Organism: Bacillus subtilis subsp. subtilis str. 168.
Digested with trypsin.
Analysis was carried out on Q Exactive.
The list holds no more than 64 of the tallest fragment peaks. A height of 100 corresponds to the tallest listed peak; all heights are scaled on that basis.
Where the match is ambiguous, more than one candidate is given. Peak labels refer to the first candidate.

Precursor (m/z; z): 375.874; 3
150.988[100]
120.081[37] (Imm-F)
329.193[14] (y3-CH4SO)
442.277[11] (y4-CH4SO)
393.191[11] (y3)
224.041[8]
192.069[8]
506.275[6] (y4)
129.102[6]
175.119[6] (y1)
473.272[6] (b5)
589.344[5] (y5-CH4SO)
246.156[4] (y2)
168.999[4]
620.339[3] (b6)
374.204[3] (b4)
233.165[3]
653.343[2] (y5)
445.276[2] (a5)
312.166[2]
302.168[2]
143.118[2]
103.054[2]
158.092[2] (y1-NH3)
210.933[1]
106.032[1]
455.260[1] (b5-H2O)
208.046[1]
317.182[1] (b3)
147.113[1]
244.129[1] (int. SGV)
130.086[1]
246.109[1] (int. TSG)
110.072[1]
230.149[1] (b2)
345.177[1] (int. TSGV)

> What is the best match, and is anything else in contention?
* KTSGVFIM[Oxidation]AR | 99%

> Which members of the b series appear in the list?
b2, b3, b4, b5 and b6.